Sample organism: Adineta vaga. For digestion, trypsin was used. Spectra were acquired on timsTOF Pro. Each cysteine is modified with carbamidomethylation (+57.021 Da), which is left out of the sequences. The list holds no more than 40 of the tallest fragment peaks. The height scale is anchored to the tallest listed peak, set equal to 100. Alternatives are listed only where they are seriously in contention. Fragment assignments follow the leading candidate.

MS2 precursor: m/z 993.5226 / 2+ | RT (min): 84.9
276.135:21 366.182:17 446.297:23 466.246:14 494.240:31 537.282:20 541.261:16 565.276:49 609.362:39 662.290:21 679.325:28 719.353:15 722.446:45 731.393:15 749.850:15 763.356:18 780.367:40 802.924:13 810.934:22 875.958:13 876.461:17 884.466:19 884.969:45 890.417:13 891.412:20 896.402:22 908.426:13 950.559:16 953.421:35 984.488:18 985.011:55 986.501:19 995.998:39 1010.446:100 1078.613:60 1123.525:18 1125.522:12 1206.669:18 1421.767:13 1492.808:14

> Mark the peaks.
446.30	y4
609.36	y5
722.45	y6
950.56	y8
1078.61	y10
1206.67	y11
1421.77	y13
1492.81	y14
810.93	y15^2
884.47	y16^2
366.18	b3
494.24	b4
565.28	b5
679.33	b6
780.37	b7
908.43	b8
875.96	y16-17^2
662.29	b6-17
890.42	b8-18
466.25	a4
537.28	a5
985.01	parent-17^2
276.14	internal FQ
876.46	y16-17^2 isotope

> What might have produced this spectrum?
1. AFFQANTQGAEVLYSLVK, 99%

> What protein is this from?
tRNA (uracil(54)-C(5))-methyltransferase (EDS130_LOCUS16884, A0A814JJJ0, Adineta ricciae), residues 373 to 390; the same sequence is also encoded elsewhere (other genes: 1).

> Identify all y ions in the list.
y4, y5, y6, y8, y10, y11, y13, y14, y15 and y16.

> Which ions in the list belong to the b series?
b3, b4, b5, b6, b7 and b8.